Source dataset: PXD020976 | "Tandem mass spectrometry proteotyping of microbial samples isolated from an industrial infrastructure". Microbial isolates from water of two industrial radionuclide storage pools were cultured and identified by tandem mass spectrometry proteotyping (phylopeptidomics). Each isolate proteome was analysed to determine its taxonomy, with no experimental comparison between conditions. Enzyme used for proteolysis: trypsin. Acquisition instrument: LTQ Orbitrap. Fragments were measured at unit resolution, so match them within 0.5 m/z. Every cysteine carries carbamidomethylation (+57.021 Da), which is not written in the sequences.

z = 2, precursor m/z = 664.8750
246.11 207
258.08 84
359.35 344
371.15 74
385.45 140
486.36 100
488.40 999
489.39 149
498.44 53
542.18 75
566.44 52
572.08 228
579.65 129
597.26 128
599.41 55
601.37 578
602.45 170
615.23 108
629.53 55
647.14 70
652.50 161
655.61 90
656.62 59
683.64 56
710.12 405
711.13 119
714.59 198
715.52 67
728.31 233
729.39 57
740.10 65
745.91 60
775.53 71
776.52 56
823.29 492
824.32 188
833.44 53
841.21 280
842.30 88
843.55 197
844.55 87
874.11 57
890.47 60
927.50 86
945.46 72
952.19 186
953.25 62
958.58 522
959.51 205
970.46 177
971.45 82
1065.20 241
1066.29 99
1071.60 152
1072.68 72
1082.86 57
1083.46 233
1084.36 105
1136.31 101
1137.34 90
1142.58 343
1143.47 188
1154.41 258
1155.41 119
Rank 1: SVALDEIIEIAR, confident, 99%
Mods: none; Monoisotopic mass: 1327.7347 Da; Mass error: +0.5 ppm; Intensity explained: 68%; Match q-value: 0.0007; Source protein: 60S ribosomal protein L12 (LEL_04280, A0A168H8Y8); Neutral mass: 1327.735 Da; Stretches of unproven order: S1-V2
Fragment matches: 488.40 y4+ | 601.37 y5+ | 958.58 y8+ | 823.29 b8-H2O+ | 359.35 y3+ | 1142.58 y10+ | 1154.41 b11+ | 728.31 b7+ | 1083.46 b10+ | 572.08 y10++ | 246.11 y2+ | 959.51 y8+ 13C | 714.59 y6+ | 843.55 y7+ | 824.32 b8-H2O+ 13C | 1143.47 y10+ 13C | 970.46 b9+ | 602.45 y5+ 13C | 1071.60 y9+ | 489.39 y4+ 13C | 597.26 b6-H2O+ | 1155.41 b11+ 13C | 615.23 b6+ | 1084.36 b10+ 13C | 486.36 b5+ | 844.55 y7+ 13C | 258.08 b3+ | 971.45 b9+ 13C | 371.15 b4+ | 1072.68 y9+ 13C | 715.52 y6+ 13C | 729.39 b7+ 13C